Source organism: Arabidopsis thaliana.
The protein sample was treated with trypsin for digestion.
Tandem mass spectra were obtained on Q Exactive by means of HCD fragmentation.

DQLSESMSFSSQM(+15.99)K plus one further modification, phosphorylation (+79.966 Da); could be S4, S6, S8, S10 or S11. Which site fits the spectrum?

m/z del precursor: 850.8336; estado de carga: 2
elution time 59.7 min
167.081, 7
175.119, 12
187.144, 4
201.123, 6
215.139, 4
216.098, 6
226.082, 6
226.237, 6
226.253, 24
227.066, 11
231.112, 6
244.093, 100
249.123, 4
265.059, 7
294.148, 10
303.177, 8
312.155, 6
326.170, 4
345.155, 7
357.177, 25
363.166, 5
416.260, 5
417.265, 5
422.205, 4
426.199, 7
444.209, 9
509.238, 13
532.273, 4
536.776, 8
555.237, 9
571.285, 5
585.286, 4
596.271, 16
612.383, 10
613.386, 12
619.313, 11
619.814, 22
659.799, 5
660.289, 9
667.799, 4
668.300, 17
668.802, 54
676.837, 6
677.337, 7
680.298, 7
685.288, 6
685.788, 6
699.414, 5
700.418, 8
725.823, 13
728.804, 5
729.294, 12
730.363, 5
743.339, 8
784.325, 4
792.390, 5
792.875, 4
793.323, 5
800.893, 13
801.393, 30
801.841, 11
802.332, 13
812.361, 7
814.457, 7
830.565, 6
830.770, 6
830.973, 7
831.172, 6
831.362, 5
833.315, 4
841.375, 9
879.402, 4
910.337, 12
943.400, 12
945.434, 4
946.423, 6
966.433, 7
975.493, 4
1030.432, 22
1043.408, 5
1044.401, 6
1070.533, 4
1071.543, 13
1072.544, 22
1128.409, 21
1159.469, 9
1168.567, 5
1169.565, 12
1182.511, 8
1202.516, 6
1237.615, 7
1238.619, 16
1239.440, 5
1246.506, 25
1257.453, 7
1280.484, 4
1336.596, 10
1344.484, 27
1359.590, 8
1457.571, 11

The modification must be on S8, not on S6, to fit b6 at 660.289 and y7 at 910.337. Ion(s) y5 at 596.271 and y6 at 743.339: match for S8, no match for S10. S8, not S11, is consistent with y4 at 509.238, y5 at 596.271 and y6 at 743.339. The modification sits at S8, so the peptide is DQLSESMS(+79.97)FSSQM(+15.99)K.

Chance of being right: 99%
Interpreted peaks:
201.123,int. LS
216.098,a2
226.082,b2-H2O
227.066,b2-NH3
244.093,b2
294.148,y2
357.177,b3
422.205,y3
426.199,b4-H2O
444.209,b4
509.238,y4
532.273,y5-CH4SO
555.237,b5-H2O
596.271,y5
660.289,b6
680.298,y12-H3PO4++
729.294,y12++
743.339,y6
793.323,y13++
801.841,prec-H3PO4++
812.361,y7-H3PO4
910.337,y7
943.400,y8-H3PO4
1030.432,y9-H3PO4
1128.409,y9
1159.469,y10-H3PO4
1239.440,y10-H2O
1246.506,y11-H3PO4
1257.453,y10
1280.484,y11-CH4SO
1344.484,y11
1359.590,y12-H3PO4
1457.571,y12